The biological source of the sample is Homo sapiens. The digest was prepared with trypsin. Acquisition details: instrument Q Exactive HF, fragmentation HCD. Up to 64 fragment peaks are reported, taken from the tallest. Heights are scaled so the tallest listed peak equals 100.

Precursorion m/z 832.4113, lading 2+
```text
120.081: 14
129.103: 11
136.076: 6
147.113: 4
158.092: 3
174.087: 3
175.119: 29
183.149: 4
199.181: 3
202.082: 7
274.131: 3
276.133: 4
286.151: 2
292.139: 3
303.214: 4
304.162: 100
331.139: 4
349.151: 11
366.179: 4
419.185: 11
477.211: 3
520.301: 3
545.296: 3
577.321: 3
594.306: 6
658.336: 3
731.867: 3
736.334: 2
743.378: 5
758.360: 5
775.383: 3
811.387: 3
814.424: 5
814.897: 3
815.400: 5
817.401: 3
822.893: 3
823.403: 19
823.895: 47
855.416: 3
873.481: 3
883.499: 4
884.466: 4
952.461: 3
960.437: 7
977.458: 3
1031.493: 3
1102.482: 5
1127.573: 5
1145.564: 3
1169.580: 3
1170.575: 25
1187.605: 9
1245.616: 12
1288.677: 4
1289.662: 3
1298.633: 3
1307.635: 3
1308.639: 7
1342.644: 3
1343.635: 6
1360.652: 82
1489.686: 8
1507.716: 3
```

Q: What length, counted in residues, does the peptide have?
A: 14 amino acid residues.

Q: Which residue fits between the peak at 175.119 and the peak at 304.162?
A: For a gap of 129.043, the match is glutamate (E), with residue mass 129.043.

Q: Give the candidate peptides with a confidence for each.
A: NSFQPISSLRDDER
Conf.: 99%
Other possibilities: none close

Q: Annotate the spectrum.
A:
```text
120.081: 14 immonium F
129.103: 11 unknown
136.076: 6 unknown
147.113: 4 unknown
158.092: 3 y1-NH3
174.087: 3 a2
175.119: 29 y1
183.149: 4 unknown
199.181: 3 unknown
202.082: 7 b2
274.131: 3 unknown
276.133: 4 internal FQ
286.151: 2 y2-H2O
292.139: 3 unknown
303.214: 4 unknown
304.162: 100 y2
331.139: 4 b3-H2O
349.151: 11 b3
366.179: 4 unknown
419.185: 11 y3
477.211: 3 b4
520.301: 3 unknown
545.296: 3 unknown
577.321: 3 unknown
594.306: 6 y10²⁺
658.336: 3 y11²⁺
731.867: 3 y12²⁺
736.334: 2 b13-H2O²⁺
743.378: 5 unknown
758.360: 5 unknown
775.383: 3 y13²⁺
811.387: 3 unknown
814.424: 5 unknown
814.897: 3 unknown
815.400: 5 unknown
817.401: 3 unknown
822.893: 3 unknown
823.403: 19 precursor-H2O²⁺
823.895: 47 precursor-NH3²⁺
855.416: 3 unknown
873.481: 3 unknown
883.499: 4 unknown
884.466: 4 unknown
952.461: 3 unknown
960.437: 7 y8-NH3
977.458: 3 y8
1031.493: 3 unknown
1102.482: 5 unknown
1127.573: 5 unknown
1145.564: 3 unknown
1169.580: 3 y10-H2O
1170.575: 25 y10-NH3
1187.605: 9 y10
1245.616: 12 b11
1288.677: 4 unknown
1289.662: 3 unknown
1298.633: 3 y11-NH3
1307.635: 3 unknown
1308.639: 7 unknown
1342.644: 3 b12-H2O
1343.635: 6 b12-NH3
1360.652: 82 b12
1489.686: 8 b13
1507.716: 3 unknown
```

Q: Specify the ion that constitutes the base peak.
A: m/z 304.162 is assigned as y2, that is, the last 2 residues (ER), charge 1+.

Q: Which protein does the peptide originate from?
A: RNA-binding protein 10 (RBM10, P98175), residues 671 to 684.

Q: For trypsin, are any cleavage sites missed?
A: 1 in total, after R10.